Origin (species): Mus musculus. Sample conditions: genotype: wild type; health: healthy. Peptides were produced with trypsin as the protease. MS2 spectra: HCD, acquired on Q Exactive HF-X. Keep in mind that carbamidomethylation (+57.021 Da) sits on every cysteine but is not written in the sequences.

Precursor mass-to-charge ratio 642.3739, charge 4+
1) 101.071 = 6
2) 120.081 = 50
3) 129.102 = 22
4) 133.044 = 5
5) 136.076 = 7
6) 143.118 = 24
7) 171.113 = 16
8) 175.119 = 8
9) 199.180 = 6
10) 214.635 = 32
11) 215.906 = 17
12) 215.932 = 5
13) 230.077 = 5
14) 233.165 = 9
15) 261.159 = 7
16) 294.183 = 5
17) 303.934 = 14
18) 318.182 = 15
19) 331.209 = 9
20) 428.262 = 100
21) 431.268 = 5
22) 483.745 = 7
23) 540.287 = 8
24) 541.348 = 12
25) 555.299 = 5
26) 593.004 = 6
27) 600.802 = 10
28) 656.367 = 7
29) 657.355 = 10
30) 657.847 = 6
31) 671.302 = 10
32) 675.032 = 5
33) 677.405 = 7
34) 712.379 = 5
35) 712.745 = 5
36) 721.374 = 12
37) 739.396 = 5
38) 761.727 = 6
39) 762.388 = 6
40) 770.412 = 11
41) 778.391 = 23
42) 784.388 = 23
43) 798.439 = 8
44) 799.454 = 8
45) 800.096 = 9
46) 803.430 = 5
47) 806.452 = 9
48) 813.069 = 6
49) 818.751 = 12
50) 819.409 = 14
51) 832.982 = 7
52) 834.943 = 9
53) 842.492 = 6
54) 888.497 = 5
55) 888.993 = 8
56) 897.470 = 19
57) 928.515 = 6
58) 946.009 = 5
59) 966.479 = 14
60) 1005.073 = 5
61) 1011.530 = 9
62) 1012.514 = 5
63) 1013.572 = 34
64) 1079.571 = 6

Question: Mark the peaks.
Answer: 175.119 [y1 +R] | 331.209 [y3 +VG] | 428.262 [y4 +P] | 214.635 [y4^2] | 541.348 [y5 +L] | 656.367 [y6 +D] | 770.412 [y7 +N] | 712.745 [y19^3] | 799.454 [y21^3 +FI] | 171.113 [b2 +GL] | 318.182 [b3 +F] | 431.268 [b4 +I] | 842.492 [b15^2] | 1013.572 [b18^2 +IND] | 143.118 [a2] | 230.077 [int(ND)] | 233.165 [int(LF-CO)] | 261.159 [int(LF)] | 101.071 [imm. Q] | 120.081 [imm. F]

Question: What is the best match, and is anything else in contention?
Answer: {"GLFIIDDKGILRQITINDLPVGR": 0.99}